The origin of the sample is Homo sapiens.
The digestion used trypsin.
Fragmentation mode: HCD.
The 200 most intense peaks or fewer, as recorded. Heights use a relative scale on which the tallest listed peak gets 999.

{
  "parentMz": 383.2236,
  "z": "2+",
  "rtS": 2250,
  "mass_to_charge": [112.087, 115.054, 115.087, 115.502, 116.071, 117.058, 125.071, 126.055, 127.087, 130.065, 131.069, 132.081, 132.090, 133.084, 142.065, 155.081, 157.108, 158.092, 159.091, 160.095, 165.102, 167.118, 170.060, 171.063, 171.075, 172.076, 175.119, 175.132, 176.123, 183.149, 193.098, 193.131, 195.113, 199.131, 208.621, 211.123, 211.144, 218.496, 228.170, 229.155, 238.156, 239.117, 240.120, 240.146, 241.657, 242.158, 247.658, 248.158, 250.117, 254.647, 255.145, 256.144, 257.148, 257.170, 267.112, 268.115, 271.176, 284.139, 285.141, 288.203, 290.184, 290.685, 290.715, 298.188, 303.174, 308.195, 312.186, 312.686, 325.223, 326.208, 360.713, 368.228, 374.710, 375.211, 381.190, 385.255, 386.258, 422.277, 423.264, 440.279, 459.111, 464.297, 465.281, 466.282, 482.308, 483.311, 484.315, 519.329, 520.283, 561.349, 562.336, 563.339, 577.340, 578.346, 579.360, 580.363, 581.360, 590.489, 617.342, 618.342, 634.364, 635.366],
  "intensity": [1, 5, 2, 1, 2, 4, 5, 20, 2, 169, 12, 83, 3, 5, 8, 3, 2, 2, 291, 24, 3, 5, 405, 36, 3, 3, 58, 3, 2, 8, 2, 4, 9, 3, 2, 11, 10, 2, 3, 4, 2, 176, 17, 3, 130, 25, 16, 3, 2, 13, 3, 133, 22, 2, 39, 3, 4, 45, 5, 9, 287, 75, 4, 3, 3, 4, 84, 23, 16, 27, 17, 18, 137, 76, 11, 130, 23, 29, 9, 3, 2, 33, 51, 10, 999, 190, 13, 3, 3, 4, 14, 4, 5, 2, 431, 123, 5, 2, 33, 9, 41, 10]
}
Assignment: WPPPLR
Probability correct: 95%
PTMs: none; Monoisotopic mass: 764.4333 Da; Backbone bonds with an ion: 5 of 5; Protein: Intraflagellar transport protein 122 homolog (IFT122, Q9HBG6); Organism: Homo sapiens; Measured neutral mass: 764.433 Da; Order taken from the database: none
Assigned peaks:
y4 482.308
y5 579.360
immonium W 159.091
y5 2+ 290.184
y4 iso1 483.311
prec-NH3 2+ 374.710
a2 256.144
y4 2+ 241.657
y3 385.255
y5 iso1 580.363
prec-NH3 2+ iso1 375.211
y5 2+ iso1 290.685
y1 175.119
y4-NH3 465.281
b2 284.139
y4-H2O 464.297
y4 2+ iso1 242.158
immonium W iso1 160.095
y3 iso1 386.258
a2 iso1 257.148
y3-NH3 368.228
y5-NH3 562.336
y4 iso2 484.315
b3 381.190
y4-NH3 iso1 466.282
internal PL 211.144
internal PP 195.113
y2 288.203
internal PL-CO 183.149
internal PP-CO 167.118
b2 iso1 285.141
y5-NH3 iso1 563.339
internal PPL 308.195
y2-NH3 271.176
y1 iso1 176.123
y1-NH3 158.092
y1-H2O 157.108
immonium R-NH3 112.087